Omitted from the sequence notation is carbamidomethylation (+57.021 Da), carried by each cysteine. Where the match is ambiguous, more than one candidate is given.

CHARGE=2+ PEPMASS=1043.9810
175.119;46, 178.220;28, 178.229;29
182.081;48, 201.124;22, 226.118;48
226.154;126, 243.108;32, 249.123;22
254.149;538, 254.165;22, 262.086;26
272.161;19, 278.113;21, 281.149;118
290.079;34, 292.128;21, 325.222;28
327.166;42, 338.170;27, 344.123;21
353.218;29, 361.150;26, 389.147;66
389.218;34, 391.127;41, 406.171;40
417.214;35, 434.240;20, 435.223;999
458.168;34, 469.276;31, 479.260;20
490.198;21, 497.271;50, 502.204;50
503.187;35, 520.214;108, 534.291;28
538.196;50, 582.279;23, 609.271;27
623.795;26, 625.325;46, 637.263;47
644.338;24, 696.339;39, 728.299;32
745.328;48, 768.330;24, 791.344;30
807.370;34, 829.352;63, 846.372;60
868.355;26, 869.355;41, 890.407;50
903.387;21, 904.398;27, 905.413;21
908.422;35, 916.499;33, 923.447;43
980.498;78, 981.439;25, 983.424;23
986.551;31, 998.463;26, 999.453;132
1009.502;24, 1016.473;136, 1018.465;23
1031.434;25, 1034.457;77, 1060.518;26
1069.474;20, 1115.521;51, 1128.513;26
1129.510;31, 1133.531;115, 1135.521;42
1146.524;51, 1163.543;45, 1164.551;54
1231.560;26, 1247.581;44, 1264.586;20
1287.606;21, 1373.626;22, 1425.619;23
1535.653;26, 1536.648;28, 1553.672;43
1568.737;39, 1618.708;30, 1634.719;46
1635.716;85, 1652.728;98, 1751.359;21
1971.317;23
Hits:
  QNYNPQTGIFTCEVPGVY (secure)
Modified residues: only the fixed ones
Elemental formula: C93H135N23O30S
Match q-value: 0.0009
Protein: Collagen alpha-1(VIII) chain (COL8A1, P27658)
Residues: 644-661
Taxon: Homo sapiens
Observed mass: 2085.947 Da
Peptide ends: one end was not made by the enzyme
Stretches of unproven order: Q1-N2, P5-Q6, C12-E13
Marked peaks:
182.081  y1
226.118  int PQ
243.108  b2
249.123  int FT
254.149  int VPG
262.086  int TC
272.161  int TGI
278.113  int NY
281.149  y2
290.079  int CE
327.166  int PQT
338.170  y3
353.218  int VPGV
389.147  b3-NH3
391.127  int TCE
406.171  b3
417.214  y4-H2O
435.223  y4
490.198  int TCEV
497.271  int PQTGI
502.204  b4-H2O
503.187  b4-NH3
520.214  b4
534.291  y5
538.196  int FTCE
644.338  int PQTGIF
728.299  b6-NH3
745.328  b6
829.352  b7-NH3
846.372  b7
903.387  b8
998.463  b9-H2O
999.453  b9-NH3
1016.473  b9
1146.524  b10-NH3
1163.543  b10
1164.551  b10 isotope
1264.586  b11
1535.653  b13-H2O
1536.648  b13-NH3
1553.672  b13
1634.719  b14-H2O
1635.716  b14-NH3
1652.728  b14

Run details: Sample: Homo sapiens. Enzyme used for proteolysis: trypsin. Instrument: Orbitrap Fusion Lumos; fragmentation: HCD.